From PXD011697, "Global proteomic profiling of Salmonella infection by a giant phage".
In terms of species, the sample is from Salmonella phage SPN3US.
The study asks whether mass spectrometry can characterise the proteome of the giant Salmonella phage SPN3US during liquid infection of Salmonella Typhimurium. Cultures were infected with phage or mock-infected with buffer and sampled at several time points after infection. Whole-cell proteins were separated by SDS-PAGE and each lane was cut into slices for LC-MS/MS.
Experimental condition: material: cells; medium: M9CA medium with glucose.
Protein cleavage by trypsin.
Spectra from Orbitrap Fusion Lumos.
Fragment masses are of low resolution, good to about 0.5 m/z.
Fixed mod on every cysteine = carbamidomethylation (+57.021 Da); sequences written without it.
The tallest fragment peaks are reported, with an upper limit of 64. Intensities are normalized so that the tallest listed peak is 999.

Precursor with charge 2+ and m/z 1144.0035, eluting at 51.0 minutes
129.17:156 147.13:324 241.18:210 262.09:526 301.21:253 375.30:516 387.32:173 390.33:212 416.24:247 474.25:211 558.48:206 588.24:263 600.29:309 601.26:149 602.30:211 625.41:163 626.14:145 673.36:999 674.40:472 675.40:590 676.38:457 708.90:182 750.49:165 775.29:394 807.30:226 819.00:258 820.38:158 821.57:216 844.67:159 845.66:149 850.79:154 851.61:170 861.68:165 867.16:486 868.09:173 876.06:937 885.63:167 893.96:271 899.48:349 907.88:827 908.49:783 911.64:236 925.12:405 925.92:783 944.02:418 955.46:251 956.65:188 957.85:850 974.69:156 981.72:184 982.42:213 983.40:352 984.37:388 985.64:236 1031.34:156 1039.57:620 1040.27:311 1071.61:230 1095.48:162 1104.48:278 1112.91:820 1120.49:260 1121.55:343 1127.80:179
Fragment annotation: y1 +K (147.13); y2 +D (262.09); y3 +I (375.30); y4 +V (474.25); y5 +N (588.24); y6 +S (675.40); b3 +TRE (387.32); b6 +GND (673.36); b7 +F (820.38); b8 +Y (983.40); b9 +H (1120.49); b10++ +E (625.41); y1-H2O (129.17); b2-NH3 (241.18); a4 (416.24); a8 (955.46); b6 isotope (674.40)
Hits:
* TREGNDFYHEM(ox)TDSNVIDK (confidence 99%)
Precursor mass error: +2.9 ppm | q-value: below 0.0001 | Observed mass: 2285.992 Da | Order not shown by the fragments: T1-E3, G4-D6, M11-D13